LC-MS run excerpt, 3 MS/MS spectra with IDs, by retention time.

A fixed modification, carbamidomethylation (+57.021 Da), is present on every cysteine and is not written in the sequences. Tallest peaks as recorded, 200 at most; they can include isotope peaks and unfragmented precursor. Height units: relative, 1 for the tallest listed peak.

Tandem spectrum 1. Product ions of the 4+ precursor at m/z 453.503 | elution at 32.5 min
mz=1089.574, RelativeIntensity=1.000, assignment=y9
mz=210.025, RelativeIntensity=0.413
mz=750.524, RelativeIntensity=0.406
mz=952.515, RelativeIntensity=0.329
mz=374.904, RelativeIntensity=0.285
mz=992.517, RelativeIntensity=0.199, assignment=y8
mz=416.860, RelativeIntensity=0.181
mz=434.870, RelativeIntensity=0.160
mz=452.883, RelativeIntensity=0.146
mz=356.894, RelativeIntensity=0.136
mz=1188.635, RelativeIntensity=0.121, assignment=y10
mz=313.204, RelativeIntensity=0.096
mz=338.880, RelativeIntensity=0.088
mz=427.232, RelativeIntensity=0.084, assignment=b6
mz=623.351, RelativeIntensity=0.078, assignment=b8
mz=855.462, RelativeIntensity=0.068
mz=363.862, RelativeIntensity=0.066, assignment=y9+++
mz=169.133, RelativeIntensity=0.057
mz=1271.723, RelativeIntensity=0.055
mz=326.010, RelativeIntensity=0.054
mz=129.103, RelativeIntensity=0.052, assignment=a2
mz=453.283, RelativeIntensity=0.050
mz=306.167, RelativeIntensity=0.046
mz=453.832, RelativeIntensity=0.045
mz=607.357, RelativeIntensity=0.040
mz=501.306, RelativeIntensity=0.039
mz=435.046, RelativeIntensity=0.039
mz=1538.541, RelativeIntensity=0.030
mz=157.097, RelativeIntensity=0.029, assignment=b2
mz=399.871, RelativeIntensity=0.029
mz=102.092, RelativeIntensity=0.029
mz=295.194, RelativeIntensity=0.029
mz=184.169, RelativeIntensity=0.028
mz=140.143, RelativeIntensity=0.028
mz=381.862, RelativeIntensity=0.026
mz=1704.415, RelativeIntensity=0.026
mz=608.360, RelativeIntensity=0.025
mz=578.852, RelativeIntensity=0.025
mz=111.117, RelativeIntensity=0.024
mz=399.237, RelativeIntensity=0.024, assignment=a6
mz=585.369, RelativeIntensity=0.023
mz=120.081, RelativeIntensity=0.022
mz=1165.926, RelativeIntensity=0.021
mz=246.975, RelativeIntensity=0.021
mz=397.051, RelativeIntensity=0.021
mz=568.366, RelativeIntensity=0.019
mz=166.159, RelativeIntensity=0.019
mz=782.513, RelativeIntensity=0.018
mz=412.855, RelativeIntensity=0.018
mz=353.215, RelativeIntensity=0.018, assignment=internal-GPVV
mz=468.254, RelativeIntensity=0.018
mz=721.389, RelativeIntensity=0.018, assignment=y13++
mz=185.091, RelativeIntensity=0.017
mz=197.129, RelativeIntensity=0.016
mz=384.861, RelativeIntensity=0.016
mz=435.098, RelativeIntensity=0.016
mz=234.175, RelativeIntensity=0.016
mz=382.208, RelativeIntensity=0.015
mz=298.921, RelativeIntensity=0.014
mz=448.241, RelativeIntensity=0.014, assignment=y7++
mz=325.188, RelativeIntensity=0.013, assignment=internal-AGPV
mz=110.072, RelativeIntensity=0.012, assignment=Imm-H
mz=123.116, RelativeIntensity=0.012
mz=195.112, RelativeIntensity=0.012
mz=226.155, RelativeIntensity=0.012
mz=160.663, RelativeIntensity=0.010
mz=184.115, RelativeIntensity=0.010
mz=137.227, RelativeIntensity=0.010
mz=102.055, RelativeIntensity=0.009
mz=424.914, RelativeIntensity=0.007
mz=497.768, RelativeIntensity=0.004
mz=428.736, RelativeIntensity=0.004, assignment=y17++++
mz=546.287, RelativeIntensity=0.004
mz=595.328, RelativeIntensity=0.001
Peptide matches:
  VGAAAGPVVPPCPGRIRH (good)

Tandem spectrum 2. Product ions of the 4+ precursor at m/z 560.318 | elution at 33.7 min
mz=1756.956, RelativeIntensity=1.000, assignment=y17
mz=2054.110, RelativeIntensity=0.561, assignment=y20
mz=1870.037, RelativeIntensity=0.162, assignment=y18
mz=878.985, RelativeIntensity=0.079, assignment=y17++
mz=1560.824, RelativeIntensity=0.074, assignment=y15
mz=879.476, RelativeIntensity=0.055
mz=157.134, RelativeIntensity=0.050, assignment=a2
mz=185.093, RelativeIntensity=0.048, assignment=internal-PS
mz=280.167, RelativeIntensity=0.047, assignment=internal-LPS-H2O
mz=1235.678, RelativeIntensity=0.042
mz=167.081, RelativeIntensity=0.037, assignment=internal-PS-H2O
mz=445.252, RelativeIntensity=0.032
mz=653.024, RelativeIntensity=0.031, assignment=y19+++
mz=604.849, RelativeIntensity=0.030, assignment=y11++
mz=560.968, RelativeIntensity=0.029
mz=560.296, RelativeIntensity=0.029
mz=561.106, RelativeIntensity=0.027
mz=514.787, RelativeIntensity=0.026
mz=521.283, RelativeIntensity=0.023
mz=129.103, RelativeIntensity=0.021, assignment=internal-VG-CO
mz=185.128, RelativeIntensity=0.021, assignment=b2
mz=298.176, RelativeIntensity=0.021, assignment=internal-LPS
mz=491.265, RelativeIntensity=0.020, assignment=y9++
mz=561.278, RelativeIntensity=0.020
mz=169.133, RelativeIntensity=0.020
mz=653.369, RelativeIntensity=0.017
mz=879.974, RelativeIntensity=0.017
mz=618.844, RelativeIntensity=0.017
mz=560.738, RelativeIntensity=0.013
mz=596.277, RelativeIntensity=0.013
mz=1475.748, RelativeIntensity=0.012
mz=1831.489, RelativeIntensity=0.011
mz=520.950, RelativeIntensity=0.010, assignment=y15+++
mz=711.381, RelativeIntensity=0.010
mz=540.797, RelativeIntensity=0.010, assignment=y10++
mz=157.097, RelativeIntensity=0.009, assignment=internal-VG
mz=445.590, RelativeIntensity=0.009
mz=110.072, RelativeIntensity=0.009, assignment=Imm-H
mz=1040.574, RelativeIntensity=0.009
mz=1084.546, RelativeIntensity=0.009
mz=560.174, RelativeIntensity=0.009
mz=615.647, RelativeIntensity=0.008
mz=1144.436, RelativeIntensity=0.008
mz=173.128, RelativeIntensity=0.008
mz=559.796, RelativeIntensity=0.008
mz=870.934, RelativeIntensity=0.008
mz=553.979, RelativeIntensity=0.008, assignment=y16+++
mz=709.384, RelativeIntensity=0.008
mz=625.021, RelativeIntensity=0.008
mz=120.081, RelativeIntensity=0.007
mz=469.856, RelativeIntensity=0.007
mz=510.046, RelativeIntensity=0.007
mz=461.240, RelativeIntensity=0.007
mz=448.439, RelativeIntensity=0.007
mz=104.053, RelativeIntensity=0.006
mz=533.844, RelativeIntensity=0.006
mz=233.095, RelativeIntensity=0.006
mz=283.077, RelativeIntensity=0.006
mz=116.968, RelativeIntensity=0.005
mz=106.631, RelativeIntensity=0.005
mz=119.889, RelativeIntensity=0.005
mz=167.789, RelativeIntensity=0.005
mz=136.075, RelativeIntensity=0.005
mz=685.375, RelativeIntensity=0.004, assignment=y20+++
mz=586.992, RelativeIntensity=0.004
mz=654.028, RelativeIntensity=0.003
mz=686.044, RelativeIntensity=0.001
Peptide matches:
  ALPSLPVGSHAKVSSPQPRGPR (good)

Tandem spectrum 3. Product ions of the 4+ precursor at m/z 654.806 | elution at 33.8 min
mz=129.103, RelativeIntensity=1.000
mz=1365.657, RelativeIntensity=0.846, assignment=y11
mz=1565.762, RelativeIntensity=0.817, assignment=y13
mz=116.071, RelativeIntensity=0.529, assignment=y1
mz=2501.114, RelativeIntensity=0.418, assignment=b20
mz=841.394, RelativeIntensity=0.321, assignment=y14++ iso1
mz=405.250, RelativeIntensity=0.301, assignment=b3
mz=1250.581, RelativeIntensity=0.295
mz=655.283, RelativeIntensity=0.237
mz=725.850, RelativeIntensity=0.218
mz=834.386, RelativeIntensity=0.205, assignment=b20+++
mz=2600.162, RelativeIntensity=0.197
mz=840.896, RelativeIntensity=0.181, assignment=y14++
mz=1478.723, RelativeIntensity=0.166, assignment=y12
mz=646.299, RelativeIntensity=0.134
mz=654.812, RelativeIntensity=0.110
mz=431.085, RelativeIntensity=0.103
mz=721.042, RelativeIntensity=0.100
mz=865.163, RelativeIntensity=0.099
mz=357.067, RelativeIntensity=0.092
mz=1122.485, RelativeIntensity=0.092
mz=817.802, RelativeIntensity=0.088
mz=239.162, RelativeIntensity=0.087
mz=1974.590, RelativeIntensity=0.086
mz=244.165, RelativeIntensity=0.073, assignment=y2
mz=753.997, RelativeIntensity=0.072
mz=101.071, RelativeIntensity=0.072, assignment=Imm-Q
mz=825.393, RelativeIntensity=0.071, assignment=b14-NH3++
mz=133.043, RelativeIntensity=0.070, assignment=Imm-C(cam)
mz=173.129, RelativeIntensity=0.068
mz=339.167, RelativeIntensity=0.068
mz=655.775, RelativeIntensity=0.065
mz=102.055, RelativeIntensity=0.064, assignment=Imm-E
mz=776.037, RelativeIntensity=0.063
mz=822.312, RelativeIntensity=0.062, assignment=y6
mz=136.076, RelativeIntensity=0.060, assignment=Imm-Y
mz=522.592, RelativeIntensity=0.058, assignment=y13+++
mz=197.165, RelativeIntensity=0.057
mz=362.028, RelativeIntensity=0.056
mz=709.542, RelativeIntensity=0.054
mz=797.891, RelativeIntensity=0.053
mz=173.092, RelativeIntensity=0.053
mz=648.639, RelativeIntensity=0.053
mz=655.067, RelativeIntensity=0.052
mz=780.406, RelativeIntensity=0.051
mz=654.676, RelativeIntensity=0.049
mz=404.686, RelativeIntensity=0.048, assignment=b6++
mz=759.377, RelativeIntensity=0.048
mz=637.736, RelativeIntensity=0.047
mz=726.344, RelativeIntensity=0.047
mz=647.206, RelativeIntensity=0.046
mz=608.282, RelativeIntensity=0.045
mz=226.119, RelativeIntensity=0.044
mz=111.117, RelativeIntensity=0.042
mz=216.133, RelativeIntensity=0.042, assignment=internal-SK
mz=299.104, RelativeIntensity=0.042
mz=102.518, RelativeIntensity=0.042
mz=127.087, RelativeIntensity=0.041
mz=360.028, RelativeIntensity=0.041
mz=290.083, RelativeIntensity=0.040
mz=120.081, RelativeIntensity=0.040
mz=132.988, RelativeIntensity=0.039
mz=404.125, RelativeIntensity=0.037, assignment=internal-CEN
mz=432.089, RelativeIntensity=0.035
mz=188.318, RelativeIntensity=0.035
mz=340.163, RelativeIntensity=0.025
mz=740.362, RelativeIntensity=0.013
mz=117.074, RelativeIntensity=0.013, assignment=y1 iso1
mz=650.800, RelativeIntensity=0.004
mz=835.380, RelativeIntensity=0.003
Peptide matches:
  KYICENQDSISSKLKECCEKP (good)

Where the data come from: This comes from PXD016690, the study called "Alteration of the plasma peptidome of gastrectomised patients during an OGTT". Source species: Homo sapiens. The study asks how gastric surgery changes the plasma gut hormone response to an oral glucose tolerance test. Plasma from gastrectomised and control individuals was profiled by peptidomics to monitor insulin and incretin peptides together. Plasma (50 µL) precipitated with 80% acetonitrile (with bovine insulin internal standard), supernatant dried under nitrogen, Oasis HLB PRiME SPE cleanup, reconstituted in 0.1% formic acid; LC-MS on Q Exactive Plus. Experimental condition: material: blood plasma; extract: acetonitrile precipitation and HLB solid-phase extraction (peptides). Protease treatment was omitted before the peptides were measured.